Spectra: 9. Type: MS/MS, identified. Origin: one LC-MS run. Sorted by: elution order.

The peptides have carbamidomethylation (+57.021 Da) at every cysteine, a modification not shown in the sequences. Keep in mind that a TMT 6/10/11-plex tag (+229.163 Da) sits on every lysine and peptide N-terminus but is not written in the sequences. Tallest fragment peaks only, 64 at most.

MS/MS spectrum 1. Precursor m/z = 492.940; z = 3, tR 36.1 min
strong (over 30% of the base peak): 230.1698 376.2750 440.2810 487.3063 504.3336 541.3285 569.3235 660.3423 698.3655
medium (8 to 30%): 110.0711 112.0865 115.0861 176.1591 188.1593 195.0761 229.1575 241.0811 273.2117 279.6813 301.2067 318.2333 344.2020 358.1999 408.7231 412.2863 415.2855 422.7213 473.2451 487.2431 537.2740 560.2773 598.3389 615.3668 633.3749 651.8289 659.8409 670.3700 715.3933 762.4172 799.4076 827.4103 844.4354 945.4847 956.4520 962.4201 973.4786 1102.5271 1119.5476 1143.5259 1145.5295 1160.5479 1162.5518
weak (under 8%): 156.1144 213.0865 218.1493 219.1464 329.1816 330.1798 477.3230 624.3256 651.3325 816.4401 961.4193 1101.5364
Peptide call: AREEEEQK
Est. probability: 99%
Calculated mass: 1475.7986 Da; Organism: Homo sapiens
Ion assignments:
112.0865: immonium R-NH3
229.1575: b(2) 2+
230.1698: intact tag
273.2117: a(1)
301.2067: b(1)
358.1999: b(4) 2+
376.2750: y(1)
422.7213: b(5) 2+
440.2810: b(2)-NH3
487.2431: b(6) 2+
487.3063: y(2)-NH3
504.3336: y(2)
569.3235: b(3)-NH3
615.3668: y(3)-H2O
633.3749: y(3)
698.3655: b(4)-NH3
715.3933: b(4)
762.4172: y(4)
816.4401: a(5)
827.4103: b(5)-NH3
844.4354: b(5)
945.4847: a(6)
956.4520: b(6)-NH3
973.4786: b(6)
1101.5364: b(7)

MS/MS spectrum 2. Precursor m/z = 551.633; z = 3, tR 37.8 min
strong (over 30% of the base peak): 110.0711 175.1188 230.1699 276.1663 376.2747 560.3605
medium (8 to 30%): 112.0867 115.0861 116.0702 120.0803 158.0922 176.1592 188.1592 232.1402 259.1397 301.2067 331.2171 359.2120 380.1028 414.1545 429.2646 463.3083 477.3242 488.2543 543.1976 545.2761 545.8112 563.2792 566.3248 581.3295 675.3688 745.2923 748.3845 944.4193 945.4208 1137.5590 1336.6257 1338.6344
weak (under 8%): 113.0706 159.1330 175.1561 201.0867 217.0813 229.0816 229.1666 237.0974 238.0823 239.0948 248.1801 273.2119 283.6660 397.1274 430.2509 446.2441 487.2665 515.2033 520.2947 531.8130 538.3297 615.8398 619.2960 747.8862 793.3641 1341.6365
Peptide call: ESGKTEASETR
Est. probability: 99%
Calculated mass: 1651.8783 Da; Organism: Homo sapiens
Ion assignments:
112.0867: immonium R-NH3
158.0922: y(1)-NH3
175.1188: y(1)
230.1699: intact tag
259.1397: y(2)-NH3
276.1663: y(2)
331.2171: a(1)
359.2120: b(1)
446.2441: b(2)
545.8112: b(6) 2+
563.2792: y(5)
581.3295: b(7) 2+
615.8398: b(8)-H2O 2+
793.3641: y(7)

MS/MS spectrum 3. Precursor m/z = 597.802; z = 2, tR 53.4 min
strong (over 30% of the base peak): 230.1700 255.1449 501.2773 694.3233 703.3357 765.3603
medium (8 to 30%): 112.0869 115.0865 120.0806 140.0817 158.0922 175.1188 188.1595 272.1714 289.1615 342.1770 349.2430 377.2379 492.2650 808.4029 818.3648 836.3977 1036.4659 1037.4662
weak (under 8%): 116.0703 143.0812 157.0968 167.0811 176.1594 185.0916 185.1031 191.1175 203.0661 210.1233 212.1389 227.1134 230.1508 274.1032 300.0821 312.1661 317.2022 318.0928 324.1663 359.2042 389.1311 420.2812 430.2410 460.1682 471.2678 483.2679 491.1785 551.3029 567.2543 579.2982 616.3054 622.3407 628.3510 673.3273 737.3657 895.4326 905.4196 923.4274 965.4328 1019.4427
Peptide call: FDSDAASPR
Est. probability: 99%
Calculated mass: 1193.5880 Da
Ion assignments:
112.0869: immonium R-NH3
115.0865: int. AA-CO
120.0806: immonium F
143.0812: int. AA
157.0968: int. SP-CO
158.0922: y(1)-NH3
167.0811: int. SP-H2O
175.1188: y(1)
185.0916: int. SP
203.0661: int. DS
230.1700: intact tag
255.1449: y(2)-NH3
272.1714: y(2)
274.1032: int. SDA
300.0821: int. DSD-H2O
318.0928: int. DSD
342.1770: y(3)-NH3
349.2430: a(1)
359.2042: y(3)
377.2379: b(1)
389.1311: int. DSDA
430.2410: y(4)
483.2679: y(5)-H2O
492.2650: b(2)
501.2773: y(5)
551.3029: a(3)
579.2982: b(3)
616.3054: y(6)
694.3233: b(4)
703.3357: y(7)
737.3657: a(5)
765.3603: b(5)
808.4029: a(6)
818.3648: y(8)
836.3977: b(6)
895.4326: a(7)
905.4196: b(7)-H2O
923.4274: b(7)

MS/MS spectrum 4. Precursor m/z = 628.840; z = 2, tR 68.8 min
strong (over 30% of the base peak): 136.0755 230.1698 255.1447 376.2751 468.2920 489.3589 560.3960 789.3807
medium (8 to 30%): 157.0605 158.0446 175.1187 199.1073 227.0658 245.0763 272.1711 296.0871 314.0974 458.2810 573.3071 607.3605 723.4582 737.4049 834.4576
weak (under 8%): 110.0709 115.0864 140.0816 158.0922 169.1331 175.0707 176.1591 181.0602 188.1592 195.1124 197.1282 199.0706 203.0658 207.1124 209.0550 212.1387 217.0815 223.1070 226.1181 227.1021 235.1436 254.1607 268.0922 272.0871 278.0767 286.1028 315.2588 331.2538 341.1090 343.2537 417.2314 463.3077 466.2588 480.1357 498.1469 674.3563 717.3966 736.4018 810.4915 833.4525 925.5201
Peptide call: LDDTDPVPR
Est. probability: 99%
Calculated mass: 1255.6611 Da; Organism: Homo sapiens
Ion assignments:
158.0922: y(1)-NH3
175.1187: y(1)
230.1698: intact tag
254.1607: y(2)-H2O
255.1447: y(2)-NH3
272.1711: y(2)
315.2588: a(1)
343.2537: b(1)
458.2810: b(2)
468.2920: y(4)
573.3071: b(3)
674.3563: b(4)
789.3807: b(5)

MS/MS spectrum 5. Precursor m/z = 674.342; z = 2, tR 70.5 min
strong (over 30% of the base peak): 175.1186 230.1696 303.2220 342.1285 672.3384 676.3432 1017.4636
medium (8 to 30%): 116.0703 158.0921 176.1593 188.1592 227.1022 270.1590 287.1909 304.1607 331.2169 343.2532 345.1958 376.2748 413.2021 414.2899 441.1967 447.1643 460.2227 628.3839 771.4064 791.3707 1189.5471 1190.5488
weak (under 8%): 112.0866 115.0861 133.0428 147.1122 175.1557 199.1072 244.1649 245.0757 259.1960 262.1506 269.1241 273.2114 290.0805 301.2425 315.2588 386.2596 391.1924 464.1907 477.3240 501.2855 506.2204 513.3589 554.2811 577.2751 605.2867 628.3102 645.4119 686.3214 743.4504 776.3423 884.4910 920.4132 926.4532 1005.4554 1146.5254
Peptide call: TPEDVICER
Est. probability: 99%
Calculated mass: 1346.6703 Da; Organism: Homo sapiens
Ion assignments:
112.0866: immonium R-NH3
133.0428: immonium C(cam)
158.0921: y(1)-NH3
175.1186: y(1)
230.1696: intact tag
303.2220: a(1)
304.1607: y(2)
331.2169: b(1)
342.1285: int. PED
441.1967: int. PEDV
447.1643: y(3)-NH3
464.1907: y(3)
554.2811: int. PEDVI
577.2751: y(4)
672.3384: b(4)
676.3432: y(5)
771.4064: b(5)
791.3707: y(6)
884.4910: b(6)
920.4132: y(7)
1017.4636: y(8)

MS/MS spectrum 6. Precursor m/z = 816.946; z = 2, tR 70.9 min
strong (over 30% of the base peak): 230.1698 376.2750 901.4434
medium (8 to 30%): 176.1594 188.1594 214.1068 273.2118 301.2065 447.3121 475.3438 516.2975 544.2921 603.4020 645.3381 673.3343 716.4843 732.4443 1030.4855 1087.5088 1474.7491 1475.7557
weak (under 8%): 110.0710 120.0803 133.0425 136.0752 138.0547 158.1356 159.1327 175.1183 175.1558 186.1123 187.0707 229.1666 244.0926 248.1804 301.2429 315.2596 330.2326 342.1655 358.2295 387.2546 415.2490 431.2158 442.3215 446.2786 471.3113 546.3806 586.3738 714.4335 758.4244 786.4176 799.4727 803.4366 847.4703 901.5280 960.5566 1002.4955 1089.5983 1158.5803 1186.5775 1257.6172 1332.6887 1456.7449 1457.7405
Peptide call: AGGEELDEGVAK
Est. probability: 99%
Calculated mass: 1631.8772 Da; Organism: Homo sapiens
Ion assignments:
187.0707: int. GE
230.1698: intact tag
244.0926: int. GGE
273.2118: a(1)
301.2065: b(1)
330.2326: a(2)
358.2295: b(2)
376.2750: y(1)
387.2546: a(3)
415.2490: b(3)
447.3121: y(2)
516.2975: a(4)
544.2921: b(4)
546.3806: y(3)
586.3738: y(4)-NH3
603.4020: y(4)
645.3381: a(5)
673.3343: b(5)
714.4335: y(5)-H2O
732.4443: y(5)
758.4244: a(6)
786.4176: b(6)
847.4703: y(6)
901.4434: b(7)
960.5566: y(7)
1002.4955: a(8)
1030.4855: b(8)
1087.5088: b(9)
1089.5983: y(8)
1158.5803: a(10)
1186.5775: b(10)
1257.6172: b(11)
1332.6887: y(11)

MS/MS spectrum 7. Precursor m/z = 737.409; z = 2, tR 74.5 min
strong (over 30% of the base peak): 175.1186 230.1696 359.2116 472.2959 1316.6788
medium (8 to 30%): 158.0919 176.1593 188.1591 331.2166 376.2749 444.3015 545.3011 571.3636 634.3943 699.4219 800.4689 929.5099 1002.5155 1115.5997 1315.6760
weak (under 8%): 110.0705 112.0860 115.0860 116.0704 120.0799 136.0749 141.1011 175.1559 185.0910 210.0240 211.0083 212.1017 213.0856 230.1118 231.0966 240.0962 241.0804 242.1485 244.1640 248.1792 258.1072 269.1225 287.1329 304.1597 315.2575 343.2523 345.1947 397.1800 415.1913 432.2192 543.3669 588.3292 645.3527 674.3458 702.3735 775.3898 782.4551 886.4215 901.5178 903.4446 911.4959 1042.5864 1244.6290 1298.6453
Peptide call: ELVQTEIQER
Est. probability: 99%
Calculated mass: 1472.8038 Da; Organism: Homo sapiens
Ion assignments:
112.0860: immonium R-NH3
158.0919: y(1)-NH3
175.1186: y(1)
212.1017: int. QT-H2O
213.0856: int. TE-H2O
230.1118: int. QT
230.1696: intact tag
231.0966: int. TE
240.0962: int. QE-H2O
242.1485: int. IQ
258.1072: int. QE
287.1329: y(2)-NH3
304.1597: y(2)
331.2166: a(1)
359.2116: b(1)
415.1913: y(3)-NH3
432.2192: y(3)
444.3015: a(2)
472.2959: b(2)
543.3669: a(3)
545.3011: y(4)
571.3636: b(3)
674.3458: y(5)
699.4219: b(4)
775.3898: y(6)
782.4551: b(5)-H2O
800.4689: b(5)
886.4215: y(7)-NH3
901.5178: a(6)
903.4446: y(7)
911.4959: b(6)-H2O
929.5099: b(6)
1002.5155: y(8)
1042.5864: b(7)
1115.5997: y(9)

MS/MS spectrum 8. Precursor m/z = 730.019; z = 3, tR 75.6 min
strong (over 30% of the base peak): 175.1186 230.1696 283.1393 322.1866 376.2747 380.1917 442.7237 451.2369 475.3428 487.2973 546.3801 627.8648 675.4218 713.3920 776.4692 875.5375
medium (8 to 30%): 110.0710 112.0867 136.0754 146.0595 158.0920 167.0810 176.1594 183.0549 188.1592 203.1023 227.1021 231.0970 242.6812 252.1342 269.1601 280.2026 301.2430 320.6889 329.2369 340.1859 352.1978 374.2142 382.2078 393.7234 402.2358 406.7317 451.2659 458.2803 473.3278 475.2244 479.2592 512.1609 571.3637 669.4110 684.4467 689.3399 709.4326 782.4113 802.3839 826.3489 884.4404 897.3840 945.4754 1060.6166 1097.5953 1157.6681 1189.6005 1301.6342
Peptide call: RRDEDMLYS(ph)PELAQR
Est. probability: 99%
Calculated mass: 2187.0347 Da; Organism: Homo sapiens
Ion assignments:
112.0867: immonium R-NH3
136.0754: immonium Y
158.0920: y(1)-NH3
175.1186: y(1)
230.1696: intact tag
320.6889: b(3)-NH3 2+
340.1859: int. PEL
374.2142: y(3)
393.7234: b(4) 2+
442.7237: b(5)-NH3 2+
451.2369: b(5) 2+
487.2973: y(4)
689.3399: b(9)-H3PO4 2+
713.3920: y(6)
782.4113: y(7)-H3PO4
802.3839: b(11)-H3PO4 2+
884.4404: b(5)-NH3
945.4754: y(8)-H3PO4
1189.6005: y(10)-H3PO4

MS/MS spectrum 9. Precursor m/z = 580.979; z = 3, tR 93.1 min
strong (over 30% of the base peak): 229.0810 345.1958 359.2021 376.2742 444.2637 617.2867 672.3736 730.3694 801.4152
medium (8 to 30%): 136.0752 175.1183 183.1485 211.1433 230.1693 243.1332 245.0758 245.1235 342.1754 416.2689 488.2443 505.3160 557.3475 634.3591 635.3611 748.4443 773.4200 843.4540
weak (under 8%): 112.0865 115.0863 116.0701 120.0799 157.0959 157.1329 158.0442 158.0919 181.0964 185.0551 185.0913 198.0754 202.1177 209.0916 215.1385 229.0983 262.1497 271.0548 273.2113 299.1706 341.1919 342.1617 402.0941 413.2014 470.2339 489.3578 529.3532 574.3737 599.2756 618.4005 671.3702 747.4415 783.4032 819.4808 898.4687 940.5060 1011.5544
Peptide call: DVIDEPIIEEPSR
Est. probability: 99%
Calculated mass: 1739.9144 Da; Organism: Homo sapiens
Ion assignments:
112.0865: immonium R-NH3
157.0959: int. PS-CO
158.0919: y(1)-NH3
175.1183: y(1)
183.1485: int. PI-CO
185.0913: int. PS
211.1433: int. PI
215.1385: int. IE-CO
230.1693: intact tag
243.1332: int. IE
245.0758: int. DE
245.1235: y(2)-NH3
262.1497: y(2)
341.1919: y(3)-H2O
342.1754: y(3)-NH3
345.1958: b(1)
359.2021: y(3)
416.2689: a(2)
444.2637: b(2)
470.2339: y(4)-H2O
488.2443: y(4)
529.3532: a(3)
557.3475: b(3)
599.2756: y(5)-H2O
617.2867: y(5)
672.3736: b(4)
730.3694: y(6)
773.4200: a(5)
783.4032: b(5)-H2O
801.4152: b(5)
843.4540: y(7)
898.4687: b(6)
940.5060: y(8)
1011.5544: b(7)

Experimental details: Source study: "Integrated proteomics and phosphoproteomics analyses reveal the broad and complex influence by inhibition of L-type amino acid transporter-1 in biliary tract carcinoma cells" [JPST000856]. Species of origin: Homo sapiens. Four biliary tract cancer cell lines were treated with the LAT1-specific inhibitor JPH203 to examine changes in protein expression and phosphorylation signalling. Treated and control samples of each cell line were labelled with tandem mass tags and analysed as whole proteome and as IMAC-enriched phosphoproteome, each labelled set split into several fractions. Sample conditions: strain: KKU-100; material: biliary tract cancer cells; extract: whole proteome. The digesting enzyme was trypsin. Spectra were acquired on Q Exactive.